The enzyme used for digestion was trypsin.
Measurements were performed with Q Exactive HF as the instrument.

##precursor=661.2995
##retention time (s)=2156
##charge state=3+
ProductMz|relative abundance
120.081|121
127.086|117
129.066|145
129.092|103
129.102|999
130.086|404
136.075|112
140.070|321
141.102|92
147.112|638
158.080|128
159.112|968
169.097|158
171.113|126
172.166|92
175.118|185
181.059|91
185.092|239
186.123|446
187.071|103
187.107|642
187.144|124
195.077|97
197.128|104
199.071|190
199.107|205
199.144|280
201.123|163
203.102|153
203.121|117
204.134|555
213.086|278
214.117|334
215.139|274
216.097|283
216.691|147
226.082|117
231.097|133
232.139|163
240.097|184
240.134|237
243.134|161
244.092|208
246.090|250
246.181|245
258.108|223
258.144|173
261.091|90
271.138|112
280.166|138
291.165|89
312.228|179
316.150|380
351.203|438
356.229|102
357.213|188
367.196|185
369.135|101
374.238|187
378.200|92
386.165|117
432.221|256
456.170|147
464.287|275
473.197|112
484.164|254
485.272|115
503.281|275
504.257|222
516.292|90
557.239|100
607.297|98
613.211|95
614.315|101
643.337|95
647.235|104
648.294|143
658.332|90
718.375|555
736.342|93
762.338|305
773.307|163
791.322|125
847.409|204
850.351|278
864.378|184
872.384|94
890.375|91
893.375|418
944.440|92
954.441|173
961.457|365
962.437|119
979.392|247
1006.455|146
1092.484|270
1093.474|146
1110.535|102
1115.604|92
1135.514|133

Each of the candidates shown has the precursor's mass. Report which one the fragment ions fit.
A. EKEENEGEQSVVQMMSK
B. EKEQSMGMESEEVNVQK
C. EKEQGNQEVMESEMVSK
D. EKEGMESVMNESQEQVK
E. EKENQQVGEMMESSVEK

EKEGMESVMNESQEQVK (D). Series b and y, matched ions: 3 for A, 3 for B, 2 for C, 11 for D and 2 for E.

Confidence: 99%
Fragment annotation: {"y1-H2O": 129.102, "y1": 147.112, "y6": 718.375, "y1-NH3": 130.086, "y8": 961.457, "y4": 503.281, "y9": 1092.484, "y2": 246.181, "b3-H2O++": 185.092, "b2-H2O": 240.134, "y7": 847.409, "y3-NH3": 357.213, "y3": 374.238, "b2": 258.144, "b7-H2O": 773.307, "b7": 791.322, "internal QEQ": 386.165, "y4-H2O": 485.272, "internal SQEQ": 473.197, "y3-H2O": 356.229, "y5-NH3": 614.315, "b5-H2O": 557.239, "b8-H2O": 872.384, "y8-NH3": 944.440, "b8": 890.375}
Apparently also in the isolation window: SVEIMNTDAEGR (2+), giving y1 175.118, b2 187.107, y2 232.139, b3 316.150, y4 432.221, y6 648.294, y7 762.338, y8 893.375, y9 1006.455